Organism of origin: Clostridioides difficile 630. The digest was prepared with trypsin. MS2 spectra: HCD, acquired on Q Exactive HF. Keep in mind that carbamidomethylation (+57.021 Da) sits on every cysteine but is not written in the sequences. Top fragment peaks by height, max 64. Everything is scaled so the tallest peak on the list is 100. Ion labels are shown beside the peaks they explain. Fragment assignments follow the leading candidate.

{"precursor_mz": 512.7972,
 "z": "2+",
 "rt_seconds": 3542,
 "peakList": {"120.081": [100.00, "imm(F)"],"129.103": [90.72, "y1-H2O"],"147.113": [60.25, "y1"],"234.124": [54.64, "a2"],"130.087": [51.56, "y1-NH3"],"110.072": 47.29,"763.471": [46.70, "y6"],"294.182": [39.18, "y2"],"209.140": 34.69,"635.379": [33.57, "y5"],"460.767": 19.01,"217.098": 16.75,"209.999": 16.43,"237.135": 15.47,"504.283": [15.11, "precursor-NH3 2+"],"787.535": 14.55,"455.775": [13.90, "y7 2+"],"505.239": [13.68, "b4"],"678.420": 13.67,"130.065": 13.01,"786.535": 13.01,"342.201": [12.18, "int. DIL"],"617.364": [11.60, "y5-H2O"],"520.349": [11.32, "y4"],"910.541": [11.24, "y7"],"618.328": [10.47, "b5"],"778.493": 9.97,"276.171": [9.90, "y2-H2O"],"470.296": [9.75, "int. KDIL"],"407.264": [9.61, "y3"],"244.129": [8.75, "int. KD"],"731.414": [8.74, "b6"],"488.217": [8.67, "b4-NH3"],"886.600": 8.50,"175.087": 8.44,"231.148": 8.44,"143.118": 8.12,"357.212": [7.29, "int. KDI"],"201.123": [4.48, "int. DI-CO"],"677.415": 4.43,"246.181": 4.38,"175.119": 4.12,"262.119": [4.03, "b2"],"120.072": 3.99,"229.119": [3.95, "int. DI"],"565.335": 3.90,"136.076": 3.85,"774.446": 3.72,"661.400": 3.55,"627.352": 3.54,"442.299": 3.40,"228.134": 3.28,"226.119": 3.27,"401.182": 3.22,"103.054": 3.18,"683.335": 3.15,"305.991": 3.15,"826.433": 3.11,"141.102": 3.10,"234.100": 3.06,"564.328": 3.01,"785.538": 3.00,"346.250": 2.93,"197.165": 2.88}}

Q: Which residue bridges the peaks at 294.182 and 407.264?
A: That is a gap of 113.082, so it matches leucine or isoleucine (L/I) (residue mass 113.084).

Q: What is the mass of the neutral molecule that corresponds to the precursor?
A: 1023.580 Da, obtained as 2 × (m/z − 1.00728).

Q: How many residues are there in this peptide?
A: The peptide is 8 residues long.

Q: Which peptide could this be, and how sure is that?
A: NFKDILFK
Chance of being right: 0.99